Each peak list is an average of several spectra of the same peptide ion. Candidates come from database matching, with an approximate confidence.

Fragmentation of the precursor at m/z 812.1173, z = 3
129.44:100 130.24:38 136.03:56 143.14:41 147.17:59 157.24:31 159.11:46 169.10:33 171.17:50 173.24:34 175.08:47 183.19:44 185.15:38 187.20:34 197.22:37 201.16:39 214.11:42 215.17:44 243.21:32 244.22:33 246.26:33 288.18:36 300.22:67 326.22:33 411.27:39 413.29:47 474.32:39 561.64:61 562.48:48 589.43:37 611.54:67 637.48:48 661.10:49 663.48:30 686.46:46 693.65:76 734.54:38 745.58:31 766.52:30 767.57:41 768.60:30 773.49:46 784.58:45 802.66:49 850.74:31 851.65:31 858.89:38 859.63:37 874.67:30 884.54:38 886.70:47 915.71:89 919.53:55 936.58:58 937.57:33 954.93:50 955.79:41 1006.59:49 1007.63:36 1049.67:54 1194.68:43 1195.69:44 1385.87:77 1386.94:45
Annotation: 147.17 = y1 +K, 246.26 = y2 +V, 1385.87 = y12, 693.65 = y12++, 886.70 = y16++, 954.93 = y17++ +H, 171.17 = b2 +AV, 300.22 = b3 +E, 413.29 = b4 +I, 663.48 = b6 +LH, 734.54 = b7 +A, 936.58 = b9 +MA, 1049.67 = b10 +I, 143.14 = a2, 937.57 = b9 13C, 1386.94 = y12 13C
Likeliest peptide: AVEILHAMAIPIELSDRESLVK - very strong
PTMs: none
Formula: C108H184N28O33S
Theoretical neutral mass: 2433.3301 Da
Share of listed intensity explained: 28%
Cleavages seen: 10 of 21

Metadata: This sample is of Zea mays origin. The spectra were recorded with HCD fragmentation. The fragment scans are low resolution (about ±0.5 m/z).